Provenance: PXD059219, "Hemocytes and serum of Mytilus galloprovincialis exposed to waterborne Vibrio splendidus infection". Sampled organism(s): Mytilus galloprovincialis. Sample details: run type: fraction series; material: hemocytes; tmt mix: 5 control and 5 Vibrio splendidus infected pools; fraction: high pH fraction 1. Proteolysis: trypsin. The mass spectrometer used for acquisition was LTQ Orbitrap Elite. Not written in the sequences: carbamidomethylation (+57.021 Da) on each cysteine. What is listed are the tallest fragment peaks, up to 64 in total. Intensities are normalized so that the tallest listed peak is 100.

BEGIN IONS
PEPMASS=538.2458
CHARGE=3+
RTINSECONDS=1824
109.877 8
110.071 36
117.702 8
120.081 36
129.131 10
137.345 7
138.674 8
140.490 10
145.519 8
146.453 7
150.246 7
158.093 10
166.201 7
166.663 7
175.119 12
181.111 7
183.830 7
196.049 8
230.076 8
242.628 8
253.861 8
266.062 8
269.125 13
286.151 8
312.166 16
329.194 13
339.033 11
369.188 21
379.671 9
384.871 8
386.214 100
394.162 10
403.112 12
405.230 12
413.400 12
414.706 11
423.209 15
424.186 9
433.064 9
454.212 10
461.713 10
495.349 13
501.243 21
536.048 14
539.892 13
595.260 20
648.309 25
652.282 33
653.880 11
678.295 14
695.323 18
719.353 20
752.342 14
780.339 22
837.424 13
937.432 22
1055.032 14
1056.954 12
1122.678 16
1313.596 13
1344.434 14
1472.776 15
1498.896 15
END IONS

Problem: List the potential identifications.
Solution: REHGDGAGNAFDGPGR
P(correct): 0.99

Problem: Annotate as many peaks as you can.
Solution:
386.21,y(4)
110.07,Imm-H
120.08,Imm-F
652.28,b(6)
648.31,y(6)
780.34,b(8)
501.24,y(5)
369.19,y(4)-NH3
719.35,y(7)
595.26,b(5)
312.17,y(3)-NH3
423.21,b(3)
752.34,a(8)
329.19,y(3)
269.13,b(2)-NH3
175.12,y(1)
158.09,y(1)-NH3
286.15,b(2)
230.08,int(GDG)

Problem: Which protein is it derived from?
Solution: Matrix metalloproteinase-14 (Membrane-inserted) (MGAL_10B064187, A0A8B6GWE8), residues 163 to 178.

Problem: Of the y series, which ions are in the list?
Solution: y1, y3, y4, y5, y6 and y7.

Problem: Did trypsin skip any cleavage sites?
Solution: 1 missed, following R1.

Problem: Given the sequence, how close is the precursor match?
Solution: Using the theoretical m/z of 538.2452, one obtains an error of +1.1 ppm.